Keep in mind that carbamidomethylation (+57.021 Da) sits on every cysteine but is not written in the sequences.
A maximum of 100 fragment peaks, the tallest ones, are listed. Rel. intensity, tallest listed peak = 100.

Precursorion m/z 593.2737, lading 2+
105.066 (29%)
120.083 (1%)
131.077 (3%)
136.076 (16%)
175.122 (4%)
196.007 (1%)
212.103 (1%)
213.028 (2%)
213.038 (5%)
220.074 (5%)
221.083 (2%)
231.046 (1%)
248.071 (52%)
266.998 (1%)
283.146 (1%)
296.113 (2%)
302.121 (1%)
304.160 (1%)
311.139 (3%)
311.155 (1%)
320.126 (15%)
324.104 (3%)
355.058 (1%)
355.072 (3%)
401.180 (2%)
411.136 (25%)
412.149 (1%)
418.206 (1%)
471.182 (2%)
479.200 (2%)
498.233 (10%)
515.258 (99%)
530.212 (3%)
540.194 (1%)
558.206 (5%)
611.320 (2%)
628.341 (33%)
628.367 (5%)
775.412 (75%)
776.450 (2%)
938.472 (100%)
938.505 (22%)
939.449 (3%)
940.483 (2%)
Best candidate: SCYFIPNER (very strong, 99%)
Molecular formula: C52H76N14O16S
Precursor error: +3.7 ppm
Matched intensity: 81%
Bond coverage: 7 of 8
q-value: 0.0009
Source protein: Beta-microseminoprotein (MSMB, Q3I204)
Measured neutral mass: 1184.533 Da
Assigned peaks: 175.122: y1 | 304.160: y2 | 418.206: y3 | 515.258: y4 | 628.341: y5 | 775.412: y6 | 938.472: y7 | 248.071: b2 | 411.136: b3 | 558.206: b4 | 401.180: y3-NH3 | 498.233: y4-NH3 | 611.320: y5-NH3 | 540.194: b4-H2O | 220.074: a2 | 530.212: a4 | 212.103: int(PN) | 283.146: int(YF-CO) | 311.139: int(YF) | 324.104: int(CY) | 120.083: Imm-F | 136.076: Imm-Y

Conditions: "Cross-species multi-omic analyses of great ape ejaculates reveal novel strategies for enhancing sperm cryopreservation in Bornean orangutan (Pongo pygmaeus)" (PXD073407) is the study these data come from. Species in the dataset: Pan troglodytes and Pongo pygmaeus. Recorded for this sample: material: seminal plasma. Enzyme used for proteolysis: trypsin. For these measurements the instrument was Orbitrap Fusion.